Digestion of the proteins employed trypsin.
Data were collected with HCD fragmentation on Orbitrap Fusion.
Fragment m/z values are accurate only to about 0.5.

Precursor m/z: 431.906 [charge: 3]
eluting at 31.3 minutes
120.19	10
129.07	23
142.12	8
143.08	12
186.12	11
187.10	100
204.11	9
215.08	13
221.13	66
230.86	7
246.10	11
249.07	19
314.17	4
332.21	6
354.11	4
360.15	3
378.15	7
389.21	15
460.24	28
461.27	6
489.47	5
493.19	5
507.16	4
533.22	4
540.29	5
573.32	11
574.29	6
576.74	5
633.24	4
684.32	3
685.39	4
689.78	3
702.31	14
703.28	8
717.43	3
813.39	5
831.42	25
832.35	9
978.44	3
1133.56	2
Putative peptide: TITFEEIAGKGK
Confidence: 0.99
Monoisotopic mass: 1292.6976 Da
Backbone bonds with an ion: 9 of 11
Neutral mass: 1292.696 Da
Peaks accounted for: immonium F = 120.19; y1-H2O = 129.07; y2-H2O = 186.12; a2 = 187.10; y2 = 204.11; b2 = 215.08; y3-H2O = 314.17; y3 = 332.21; y4 = 389.21; y5 = 460.24; y5 isotope = 461.27; y10++ = 540.29; y6 = 573.32; y7-H2O = 684.32; y7-NH3 = 685.39; y7 = 702.31; y8-H2O = 813.39; y8 = 831.42; y8 isotope = 832.35; y9 = 978.44